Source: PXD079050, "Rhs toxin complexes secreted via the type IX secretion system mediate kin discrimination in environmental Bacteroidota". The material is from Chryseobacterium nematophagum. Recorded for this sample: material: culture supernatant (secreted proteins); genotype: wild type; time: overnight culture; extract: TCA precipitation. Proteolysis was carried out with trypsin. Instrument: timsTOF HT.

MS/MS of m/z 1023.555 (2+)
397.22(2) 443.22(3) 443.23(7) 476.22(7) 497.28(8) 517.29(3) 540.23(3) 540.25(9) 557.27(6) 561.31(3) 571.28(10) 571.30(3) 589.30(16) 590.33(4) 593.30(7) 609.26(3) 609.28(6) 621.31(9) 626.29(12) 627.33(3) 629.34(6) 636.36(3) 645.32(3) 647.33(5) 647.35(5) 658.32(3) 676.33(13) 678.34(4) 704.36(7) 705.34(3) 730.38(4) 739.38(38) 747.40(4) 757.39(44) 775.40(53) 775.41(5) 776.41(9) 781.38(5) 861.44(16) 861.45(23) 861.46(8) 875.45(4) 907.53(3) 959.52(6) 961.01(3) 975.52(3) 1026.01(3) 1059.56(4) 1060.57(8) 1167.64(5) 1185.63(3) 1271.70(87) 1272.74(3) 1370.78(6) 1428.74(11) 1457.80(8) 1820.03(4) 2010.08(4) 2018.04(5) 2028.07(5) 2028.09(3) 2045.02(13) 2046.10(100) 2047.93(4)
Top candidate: GAPYSLSVPISIPSSLSGWK (confidence 90%)
Modifications: none | Monoisotopic mass: 2045.0833 Da | Share of listed intensity explained: 59% | Cleavages seen: 7 of 19 | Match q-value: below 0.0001 | Precursor neutral mass: 2045.095 Da
Annotation:
397.22(2)(n/a) 443.22(3)(n/a) 443.23(7)(n/a) 476.22(7)(b5) 497.28(8)(n/a) 517.29(3)(n/a) 540.23(3)(n/a) 540.25(9)(n/a) 557.27(6)(n/a) 561.31(3)(a6) 571.28(10)(b6-H2O) 571.30(3)(n/a) 589.30(16)(b6) 590.33(4)(y5) 593.30(7)(n/a) 609.26(3)(n/a) 609.28(6)(n/a) 621.31(9)(n/a) 626.29(12)(n/a) 627.33(3)(n/a) 629.34(6)(n/a) 636.36(3)(y12++) 645.32(3)(n/a) 647.33(5)(n/a) 647.35(5)(int. PYSLSV) 658.32(3)(b7-H2O) 676.33(13)(b7) 678.34(4)(n/a) 704.36(7)(n/a) 705.34(3)(n/a) 730.38(4)(n/a) 739.38(38)(n/a) 747.40(4)(a8) 757.39(44)(b8-H2O) 775.40(53)(b8) 775.41(5)(n/a) 776.41(9)(n/a) 781.38(5)(n/a) 861.44(16)(n/a) 861.45(23)(y8) 861.46(8)(n/a) 875.45(4)(n/a) 907.53(3)(n/a) 959.52(6)(y18++) 961.01(3)(n/a) 975.52(3)(n/a) 1026.01(3)(n/a) 1059.56(4)(n/a) 1060.57(8)(n/a) 1167.64(5)(b12-H2O) 1185.63(3)(n/a) 1271.70(87)(y12) 1272.74(3)(n/a) 1370.78(6)(y13) 1428.74(11)(n/a) 1457.80(8)(y14) 1820.03(4)(n/a) 2010.08(4)(n/a) 2018.04(5)(n/a) 2028.07(5)(n/a) 2028.09(3)(n/a) 2045.02(13)(n/a) 2046.10(100)(prec) 2047.93(4)(n/a)